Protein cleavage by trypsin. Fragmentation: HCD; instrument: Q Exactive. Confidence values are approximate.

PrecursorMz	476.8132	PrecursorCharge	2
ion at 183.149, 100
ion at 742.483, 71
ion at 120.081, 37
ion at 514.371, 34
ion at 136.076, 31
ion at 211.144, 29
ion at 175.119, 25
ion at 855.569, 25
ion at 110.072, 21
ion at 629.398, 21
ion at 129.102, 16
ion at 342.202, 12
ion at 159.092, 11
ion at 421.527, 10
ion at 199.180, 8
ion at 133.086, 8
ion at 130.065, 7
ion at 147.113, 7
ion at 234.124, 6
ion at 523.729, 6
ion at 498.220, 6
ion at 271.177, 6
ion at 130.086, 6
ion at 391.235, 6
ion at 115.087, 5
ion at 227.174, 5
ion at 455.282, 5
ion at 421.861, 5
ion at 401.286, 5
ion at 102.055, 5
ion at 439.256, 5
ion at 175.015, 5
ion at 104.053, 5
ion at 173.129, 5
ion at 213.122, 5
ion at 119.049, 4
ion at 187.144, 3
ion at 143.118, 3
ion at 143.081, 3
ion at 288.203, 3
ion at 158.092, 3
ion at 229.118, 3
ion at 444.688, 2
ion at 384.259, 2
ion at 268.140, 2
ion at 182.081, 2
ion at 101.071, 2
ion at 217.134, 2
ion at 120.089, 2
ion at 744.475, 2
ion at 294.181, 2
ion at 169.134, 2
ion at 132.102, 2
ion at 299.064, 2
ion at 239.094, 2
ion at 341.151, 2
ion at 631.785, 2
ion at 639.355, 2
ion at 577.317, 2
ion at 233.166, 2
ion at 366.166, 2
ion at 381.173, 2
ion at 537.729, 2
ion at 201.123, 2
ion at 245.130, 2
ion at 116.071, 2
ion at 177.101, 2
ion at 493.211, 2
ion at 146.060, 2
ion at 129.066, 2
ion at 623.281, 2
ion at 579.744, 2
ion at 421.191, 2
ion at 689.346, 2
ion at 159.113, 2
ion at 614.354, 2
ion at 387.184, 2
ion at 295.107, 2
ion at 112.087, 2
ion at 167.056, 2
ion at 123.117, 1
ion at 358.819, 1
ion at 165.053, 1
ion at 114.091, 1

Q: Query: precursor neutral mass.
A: By the relation M = (m/z − 1.00728) × 2, M is 951.612 Da.

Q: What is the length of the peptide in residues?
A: 8 residues in total.

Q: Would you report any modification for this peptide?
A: No, none.

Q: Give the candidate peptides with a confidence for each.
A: PILDILLR
Confidence: high, 98%
Lower-ranked matches: none

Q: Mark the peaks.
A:
ion	m/z
immonium R-NH3	112.087
y1-NH3+	158.092
y1+	175.119
a2+	183.149
internal IL-CO	199.180
internal LD-CO	201.123
b2+	211.144
internal IL	227.174
internal LD	229.118
y2-NH3+	271.177
y2+	288.203
internal ILD	342.202
y3-NH3+	384.259
y3+	401.286
b4+	439.256
y4+	514.371
y5+	629.398
y6+	742.483
y7+	855.569